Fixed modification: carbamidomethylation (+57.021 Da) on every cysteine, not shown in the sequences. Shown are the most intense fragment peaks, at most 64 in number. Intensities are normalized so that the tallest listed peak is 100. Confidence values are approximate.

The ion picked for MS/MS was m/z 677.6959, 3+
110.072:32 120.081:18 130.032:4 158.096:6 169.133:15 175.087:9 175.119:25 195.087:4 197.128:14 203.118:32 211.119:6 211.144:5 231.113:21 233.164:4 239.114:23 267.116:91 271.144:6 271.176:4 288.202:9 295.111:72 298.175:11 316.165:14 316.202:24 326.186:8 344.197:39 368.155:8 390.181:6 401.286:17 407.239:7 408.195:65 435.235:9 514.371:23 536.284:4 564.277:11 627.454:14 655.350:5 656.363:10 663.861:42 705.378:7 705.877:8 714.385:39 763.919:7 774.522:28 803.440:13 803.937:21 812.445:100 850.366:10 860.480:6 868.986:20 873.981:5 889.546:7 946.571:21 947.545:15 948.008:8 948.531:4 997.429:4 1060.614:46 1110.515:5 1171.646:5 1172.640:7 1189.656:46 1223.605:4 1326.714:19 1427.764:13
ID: M[+15.9949]FLPVTHENGDFLLLIR, probability 0.99
PTMs: oxidation on M1 | Chemical formula: C94H147N23O25S | Theoretical neutral mass: 2030.0659 Da | Bond coverage: 15 of 16 | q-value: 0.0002 | Precursor neutral mass: 2030.066 Da | Residues the ladder does not order: M1-F2
What each peak is: 110.072 -> Imm-H | 120.081 -> Imm-F | 169.133 -> PV-28 internal | 175.119 -> y1 | 197.128 -> PV internal | 211.119 -> TH-28 internal | 211.144 -> LP internal | 231.113 -> b2-64 | 239.114 -> TH internal | 267.116 -> a2 | 271.176 -> y2-17 | 288.202 -> y2 | 295.111 -> b2 | 298.175 -> PVT internal | 344.197 -> b3-64 | 368.155 -> THE internal | 390.181 -> b3-18 | 401.286 -> y3 | 408.195 -> b3 | 435.235 -> PVTH internal | 514.371 -> y4 | 564.277 -> PVTHE internal | 627.454 -> y5 | 655.350 -> y11-17^2+ | 656.363 -> parent-64^3+ | 663.861 -> y11^2+ | 705.877 -> y12-17^2+ | 714.385 -> y12^2+ | 763.919 -> y13^2+ | 774.522 -> y6 | 803.440 -> y14-18^2+ | 803.937 -> y14-17^2+ | 812.445 -> y14^2+ | 860.480 -> y15-17^2+ | 868.986 -> y15^2+ | 889.546 -> y7 | 946.571 -> y8 | 1060.614 -> y9 | 1171.646 -> y10-18 | 1172.640 -> y10-17 | 1189.656 -> y10 | 1326.714 -> y11 | 1427.764 -> y12

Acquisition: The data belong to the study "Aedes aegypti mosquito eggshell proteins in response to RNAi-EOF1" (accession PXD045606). The sample was taken from Aedes aegypti aegypti. The sample: material: eggshell from mature ovarian follicles; extract: 6 M guanidine hydrochloride extraction, gel band; time: 4 days after blood meal. Enzymatic digestion was performed using trypsin. Data were collected on Q Exactive Plus.